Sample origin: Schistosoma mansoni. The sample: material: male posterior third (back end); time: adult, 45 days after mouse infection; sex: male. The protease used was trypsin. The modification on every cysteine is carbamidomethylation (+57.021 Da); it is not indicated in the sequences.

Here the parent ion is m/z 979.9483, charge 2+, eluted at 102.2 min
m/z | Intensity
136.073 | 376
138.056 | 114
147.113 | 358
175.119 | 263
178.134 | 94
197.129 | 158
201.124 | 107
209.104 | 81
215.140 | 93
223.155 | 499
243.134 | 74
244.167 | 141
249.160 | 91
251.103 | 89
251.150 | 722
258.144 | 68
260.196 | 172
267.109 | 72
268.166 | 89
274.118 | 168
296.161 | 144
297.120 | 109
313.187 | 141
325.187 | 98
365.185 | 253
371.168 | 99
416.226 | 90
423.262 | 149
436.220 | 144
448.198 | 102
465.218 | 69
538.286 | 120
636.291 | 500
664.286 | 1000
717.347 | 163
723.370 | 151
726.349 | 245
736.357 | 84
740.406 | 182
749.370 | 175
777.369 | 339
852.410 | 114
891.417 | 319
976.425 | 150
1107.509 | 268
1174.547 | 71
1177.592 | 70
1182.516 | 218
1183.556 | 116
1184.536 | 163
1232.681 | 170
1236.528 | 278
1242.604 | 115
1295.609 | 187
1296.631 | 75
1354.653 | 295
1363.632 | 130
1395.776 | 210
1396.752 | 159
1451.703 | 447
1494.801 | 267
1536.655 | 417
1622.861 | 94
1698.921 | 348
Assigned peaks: [(147.113, "y1"), (260.196, "y2"), (423.262, "y3"), (538.286, "y4"), (723.370, "y6"), (852.410, "y7"), (1182.516, "y10"), (1295.609, "y11"), (296.161, "b3"), (664.286, "b6"), (777.369, "b7"), (891.417, "b8"), (1236.528, "b11"), (1536.655, "b14"), (197.129, "a2"), (268.166, "a3"), (636.291, "a6"), (136.073, "imm(Y)")]
Match: (pyro)-QLACAHINSEEGQDYLK, 99%
Mods: cyclisation to pyroglutamate on the N-terminus | Formula: C83H127N23O30S | Monoisotopic mass: 1957.8840 Da | Explained intensity: 40% | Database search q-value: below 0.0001 | Observed mass: 1957.882 Da | Stretches of unproven order: Q1-A3, C4-H6, S9-E10, G12-Q13